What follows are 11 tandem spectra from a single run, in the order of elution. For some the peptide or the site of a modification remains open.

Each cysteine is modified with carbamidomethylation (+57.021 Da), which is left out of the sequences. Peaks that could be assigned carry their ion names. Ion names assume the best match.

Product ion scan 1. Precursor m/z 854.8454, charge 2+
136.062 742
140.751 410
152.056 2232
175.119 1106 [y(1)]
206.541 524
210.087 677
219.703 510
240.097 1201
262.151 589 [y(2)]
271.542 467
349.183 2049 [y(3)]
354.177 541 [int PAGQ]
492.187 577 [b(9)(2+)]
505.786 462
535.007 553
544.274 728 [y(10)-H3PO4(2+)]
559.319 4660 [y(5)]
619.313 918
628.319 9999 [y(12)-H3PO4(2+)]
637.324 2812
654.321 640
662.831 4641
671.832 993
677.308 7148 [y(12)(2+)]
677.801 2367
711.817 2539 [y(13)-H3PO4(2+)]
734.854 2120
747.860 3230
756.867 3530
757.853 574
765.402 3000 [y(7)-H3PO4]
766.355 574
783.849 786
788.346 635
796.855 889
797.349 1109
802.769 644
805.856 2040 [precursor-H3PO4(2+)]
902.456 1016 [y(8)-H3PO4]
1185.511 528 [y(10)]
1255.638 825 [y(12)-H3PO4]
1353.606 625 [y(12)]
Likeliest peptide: STS(+79.97)PAGQHHS(+79.97)PISSR
Confidence: more likely than not
Other contenders: S(+79.97)TSPAGQHHS(+79.97)PISSR [less likely]
The site of the modification is ambiguous.

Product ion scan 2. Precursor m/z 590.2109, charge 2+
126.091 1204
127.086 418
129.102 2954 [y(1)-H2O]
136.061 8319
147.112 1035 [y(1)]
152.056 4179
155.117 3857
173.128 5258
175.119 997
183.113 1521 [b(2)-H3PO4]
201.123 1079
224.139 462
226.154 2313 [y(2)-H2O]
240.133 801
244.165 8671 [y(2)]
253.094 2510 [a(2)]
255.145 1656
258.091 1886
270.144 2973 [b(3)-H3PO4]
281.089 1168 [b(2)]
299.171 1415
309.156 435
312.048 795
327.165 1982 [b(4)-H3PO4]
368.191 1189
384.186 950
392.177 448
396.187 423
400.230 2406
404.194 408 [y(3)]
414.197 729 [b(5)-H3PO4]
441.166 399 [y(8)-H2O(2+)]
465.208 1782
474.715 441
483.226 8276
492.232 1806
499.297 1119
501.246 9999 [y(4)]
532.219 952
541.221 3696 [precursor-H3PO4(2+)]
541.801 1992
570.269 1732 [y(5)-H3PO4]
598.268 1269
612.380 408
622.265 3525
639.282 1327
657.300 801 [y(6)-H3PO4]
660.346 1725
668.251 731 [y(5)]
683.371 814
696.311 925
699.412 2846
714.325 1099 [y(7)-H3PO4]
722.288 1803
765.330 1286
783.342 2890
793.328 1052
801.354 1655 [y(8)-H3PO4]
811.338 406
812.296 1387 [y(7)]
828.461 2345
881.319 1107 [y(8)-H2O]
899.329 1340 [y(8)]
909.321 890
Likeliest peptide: S(+79.97)LSGSS(+79.97)PCPK
Confidence: almost certain

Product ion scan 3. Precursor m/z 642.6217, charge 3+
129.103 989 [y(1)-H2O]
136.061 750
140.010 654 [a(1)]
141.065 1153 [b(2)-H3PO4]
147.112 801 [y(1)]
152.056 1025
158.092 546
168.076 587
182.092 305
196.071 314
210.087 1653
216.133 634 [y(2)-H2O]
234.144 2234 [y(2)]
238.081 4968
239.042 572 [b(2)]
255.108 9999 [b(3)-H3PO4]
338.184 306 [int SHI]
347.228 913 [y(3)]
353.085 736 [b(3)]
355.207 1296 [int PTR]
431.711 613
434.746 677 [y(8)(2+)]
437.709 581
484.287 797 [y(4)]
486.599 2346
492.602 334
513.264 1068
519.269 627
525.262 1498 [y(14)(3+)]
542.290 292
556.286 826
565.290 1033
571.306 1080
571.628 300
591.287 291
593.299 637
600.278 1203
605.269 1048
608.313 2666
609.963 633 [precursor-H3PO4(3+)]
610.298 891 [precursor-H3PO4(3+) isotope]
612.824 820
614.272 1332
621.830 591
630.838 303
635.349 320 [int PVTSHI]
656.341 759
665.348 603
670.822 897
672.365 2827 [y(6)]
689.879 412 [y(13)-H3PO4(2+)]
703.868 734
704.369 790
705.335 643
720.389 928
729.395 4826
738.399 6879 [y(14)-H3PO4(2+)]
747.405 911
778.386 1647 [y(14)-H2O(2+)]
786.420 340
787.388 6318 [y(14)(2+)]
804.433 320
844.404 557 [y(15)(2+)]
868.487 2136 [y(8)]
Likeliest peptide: S(+79.97)ANPTRPSS(+79.97)PVTSHISK
Confidence: more likely than not
Other contenders: S(+79.97)ANPTRPS(+79.97)SPVTSHISK [less likely]
The site of the modification is ambiguous.

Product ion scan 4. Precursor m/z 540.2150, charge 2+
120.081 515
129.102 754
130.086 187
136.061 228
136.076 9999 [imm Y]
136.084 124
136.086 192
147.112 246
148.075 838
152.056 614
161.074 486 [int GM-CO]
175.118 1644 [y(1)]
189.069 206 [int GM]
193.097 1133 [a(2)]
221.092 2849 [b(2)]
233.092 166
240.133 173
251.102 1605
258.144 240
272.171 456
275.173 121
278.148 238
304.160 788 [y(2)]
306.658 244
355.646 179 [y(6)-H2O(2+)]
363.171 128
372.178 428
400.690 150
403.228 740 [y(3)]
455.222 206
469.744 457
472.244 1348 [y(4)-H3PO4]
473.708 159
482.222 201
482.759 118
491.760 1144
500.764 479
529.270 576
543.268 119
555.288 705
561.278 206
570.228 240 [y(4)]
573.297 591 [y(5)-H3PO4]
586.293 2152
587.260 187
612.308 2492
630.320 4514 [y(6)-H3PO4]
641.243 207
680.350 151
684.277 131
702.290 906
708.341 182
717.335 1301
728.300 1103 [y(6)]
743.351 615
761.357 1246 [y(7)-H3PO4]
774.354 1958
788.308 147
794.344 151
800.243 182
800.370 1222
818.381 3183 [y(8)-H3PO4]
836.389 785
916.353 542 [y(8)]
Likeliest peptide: YGMGTS(+79.97)VER
Confidence: almost certain

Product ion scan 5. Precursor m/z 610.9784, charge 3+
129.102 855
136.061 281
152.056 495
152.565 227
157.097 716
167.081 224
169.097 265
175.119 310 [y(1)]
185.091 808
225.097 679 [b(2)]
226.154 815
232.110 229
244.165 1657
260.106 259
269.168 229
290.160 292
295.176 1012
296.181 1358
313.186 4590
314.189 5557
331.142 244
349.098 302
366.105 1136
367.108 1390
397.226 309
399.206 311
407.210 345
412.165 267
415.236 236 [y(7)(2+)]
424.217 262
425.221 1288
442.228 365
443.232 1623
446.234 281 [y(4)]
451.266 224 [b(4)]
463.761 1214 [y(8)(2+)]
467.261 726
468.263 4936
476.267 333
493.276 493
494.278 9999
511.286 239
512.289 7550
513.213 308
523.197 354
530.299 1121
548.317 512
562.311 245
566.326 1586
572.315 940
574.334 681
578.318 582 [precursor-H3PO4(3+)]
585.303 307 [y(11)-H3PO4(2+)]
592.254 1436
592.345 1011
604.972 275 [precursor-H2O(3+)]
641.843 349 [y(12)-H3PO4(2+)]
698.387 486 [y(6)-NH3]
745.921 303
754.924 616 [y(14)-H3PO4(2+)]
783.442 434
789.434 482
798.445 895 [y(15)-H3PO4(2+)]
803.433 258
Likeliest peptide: HSLLLSSS(+79.97)PNRIPSSR
Confidence: less likely
Other contenders: HSLLLS(+79.97)SSPNRIPSSR [less likely]; HSLLLSS(+79.97)SPNRIPSSR [less likely]
The site of the modification is ambiguous.

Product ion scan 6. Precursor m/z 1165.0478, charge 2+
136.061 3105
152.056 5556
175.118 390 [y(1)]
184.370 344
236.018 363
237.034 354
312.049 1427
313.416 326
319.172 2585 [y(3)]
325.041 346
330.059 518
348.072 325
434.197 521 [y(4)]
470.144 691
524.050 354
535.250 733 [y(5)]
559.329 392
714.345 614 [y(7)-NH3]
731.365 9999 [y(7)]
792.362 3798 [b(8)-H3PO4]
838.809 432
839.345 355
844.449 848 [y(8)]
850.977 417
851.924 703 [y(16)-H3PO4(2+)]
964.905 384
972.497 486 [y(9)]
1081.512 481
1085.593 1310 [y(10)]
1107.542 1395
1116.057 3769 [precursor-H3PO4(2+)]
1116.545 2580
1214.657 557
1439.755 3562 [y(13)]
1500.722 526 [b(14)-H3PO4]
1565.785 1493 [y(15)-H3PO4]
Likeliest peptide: VVNTDHGS(+79.97)PEQLQIPVTDSGR
Confidence: almost certain

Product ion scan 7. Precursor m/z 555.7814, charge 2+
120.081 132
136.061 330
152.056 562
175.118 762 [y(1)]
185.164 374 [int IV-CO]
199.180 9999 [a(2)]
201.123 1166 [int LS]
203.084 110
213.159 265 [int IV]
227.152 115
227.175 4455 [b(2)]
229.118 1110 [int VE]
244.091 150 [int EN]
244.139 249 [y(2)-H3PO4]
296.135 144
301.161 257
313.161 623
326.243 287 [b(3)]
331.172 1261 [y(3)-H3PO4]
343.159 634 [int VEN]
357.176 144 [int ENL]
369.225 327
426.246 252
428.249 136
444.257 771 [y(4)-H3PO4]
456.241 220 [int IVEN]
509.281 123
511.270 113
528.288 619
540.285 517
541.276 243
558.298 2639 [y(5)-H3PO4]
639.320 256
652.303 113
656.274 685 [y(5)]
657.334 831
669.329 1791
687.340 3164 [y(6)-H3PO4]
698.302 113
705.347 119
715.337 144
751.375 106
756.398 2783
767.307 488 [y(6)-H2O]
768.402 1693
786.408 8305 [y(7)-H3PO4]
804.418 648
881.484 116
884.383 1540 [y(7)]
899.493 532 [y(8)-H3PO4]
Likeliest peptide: LIVENLSS(+79.97)R
Confidence: highly likely
Other contenders: LIVENLS(+79.97)SR [less likely]
The site of the modification is ambiguous.

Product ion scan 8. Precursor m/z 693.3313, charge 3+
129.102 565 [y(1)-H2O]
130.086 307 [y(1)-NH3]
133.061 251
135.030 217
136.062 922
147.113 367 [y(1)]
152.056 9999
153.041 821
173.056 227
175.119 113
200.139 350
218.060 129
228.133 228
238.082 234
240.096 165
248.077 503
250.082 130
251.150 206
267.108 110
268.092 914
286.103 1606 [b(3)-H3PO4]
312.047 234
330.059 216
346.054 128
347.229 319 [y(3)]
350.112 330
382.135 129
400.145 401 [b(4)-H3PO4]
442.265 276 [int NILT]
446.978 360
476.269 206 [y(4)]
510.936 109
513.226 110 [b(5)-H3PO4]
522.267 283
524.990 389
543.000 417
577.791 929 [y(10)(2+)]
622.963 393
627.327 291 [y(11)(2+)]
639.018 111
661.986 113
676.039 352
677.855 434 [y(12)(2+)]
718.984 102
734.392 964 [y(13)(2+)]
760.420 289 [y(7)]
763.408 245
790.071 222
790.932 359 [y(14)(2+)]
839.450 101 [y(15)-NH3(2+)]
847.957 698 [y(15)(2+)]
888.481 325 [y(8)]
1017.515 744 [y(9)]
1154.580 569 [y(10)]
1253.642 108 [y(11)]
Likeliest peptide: SS(+79.97)ENILTVHEQANVESLK
Confidence: about even
Other contenders: S(+79.97)SENILTVHEQANVESLK [about even]
The site of the modification is ambiguous.

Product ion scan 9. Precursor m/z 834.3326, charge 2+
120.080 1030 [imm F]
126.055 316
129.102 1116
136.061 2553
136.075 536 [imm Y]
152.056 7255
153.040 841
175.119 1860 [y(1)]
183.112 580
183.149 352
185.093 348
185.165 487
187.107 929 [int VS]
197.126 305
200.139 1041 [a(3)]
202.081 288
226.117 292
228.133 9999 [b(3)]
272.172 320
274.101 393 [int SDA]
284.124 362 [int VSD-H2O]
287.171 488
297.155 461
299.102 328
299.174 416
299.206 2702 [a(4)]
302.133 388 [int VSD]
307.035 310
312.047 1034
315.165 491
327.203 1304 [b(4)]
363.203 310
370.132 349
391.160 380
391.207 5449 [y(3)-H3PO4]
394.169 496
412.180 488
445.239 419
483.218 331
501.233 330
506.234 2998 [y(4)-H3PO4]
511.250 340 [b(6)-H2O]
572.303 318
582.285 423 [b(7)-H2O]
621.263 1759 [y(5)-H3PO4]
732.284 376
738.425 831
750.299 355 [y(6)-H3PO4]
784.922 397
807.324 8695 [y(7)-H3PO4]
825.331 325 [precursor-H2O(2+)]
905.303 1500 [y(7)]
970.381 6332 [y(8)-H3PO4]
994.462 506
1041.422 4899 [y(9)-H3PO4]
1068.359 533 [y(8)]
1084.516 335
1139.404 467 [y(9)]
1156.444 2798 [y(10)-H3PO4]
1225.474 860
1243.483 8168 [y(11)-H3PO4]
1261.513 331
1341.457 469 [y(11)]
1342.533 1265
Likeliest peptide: GGLVSDAYGEDDFS(+79.97)R
Confidence: almost certain

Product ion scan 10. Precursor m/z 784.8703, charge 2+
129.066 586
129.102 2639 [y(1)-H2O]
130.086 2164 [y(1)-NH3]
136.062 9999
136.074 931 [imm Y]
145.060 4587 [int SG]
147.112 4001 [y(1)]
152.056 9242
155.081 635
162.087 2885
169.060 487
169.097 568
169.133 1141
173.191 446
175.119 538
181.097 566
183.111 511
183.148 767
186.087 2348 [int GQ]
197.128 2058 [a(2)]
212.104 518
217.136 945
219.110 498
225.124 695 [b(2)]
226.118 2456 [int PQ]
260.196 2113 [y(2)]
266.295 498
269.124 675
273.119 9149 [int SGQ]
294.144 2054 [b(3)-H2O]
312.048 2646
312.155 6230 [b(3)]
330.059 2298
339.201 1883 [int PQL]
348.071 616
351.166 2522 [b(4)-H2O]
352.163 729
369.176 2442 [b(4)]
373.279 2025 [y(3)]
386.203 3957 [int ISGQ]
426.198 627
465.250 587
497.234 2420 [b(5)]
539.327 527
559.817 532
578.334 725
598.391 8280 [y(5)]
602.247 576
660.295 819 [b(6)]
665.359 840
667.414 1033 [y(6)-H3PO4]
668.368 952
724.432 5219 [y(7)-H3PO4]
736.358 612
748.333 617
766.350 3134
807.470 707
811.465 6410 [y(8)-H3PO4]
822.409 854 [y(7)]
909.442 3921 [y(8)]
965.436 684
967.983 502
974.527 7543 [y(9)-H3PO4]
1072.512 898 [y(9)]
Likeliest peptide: (-17.03)-QISGQYSGS(+79.97)PQLLK
Confidence: almost certain

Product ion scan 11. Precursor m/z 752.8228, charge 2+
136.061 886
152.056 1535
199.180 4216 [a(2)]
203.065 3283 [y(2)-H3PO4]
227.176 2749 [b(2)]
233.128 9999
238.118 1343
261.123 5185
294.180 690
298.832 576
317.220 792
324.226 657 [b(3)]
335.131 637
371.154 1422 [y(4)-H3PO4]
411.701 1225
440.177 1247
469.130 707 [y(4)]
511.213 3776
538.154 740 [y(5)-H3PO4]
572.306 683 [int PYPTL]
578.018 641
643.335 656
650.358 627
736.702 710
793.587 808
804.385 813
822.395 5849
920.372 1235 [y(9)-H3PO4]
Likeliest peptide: LLPYPTLAS(+79.97)PAS(+79.97)D
Confidence: highly likely
Other contenders: LLPYPT(+79.97)LASPAS(+79.97)D [less likely]
The site of the modification is ambiguous.

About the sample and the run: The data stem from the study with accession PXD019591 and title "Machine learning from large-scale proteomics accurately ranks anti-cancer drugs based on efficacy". Sampled organism(s): Homo sapiens. Recorded for this sample: material: cancer cell line. Proteolysis was carried out with trypsin. The spectra come from Q Exactive Plus, and fragmentation was by HCD.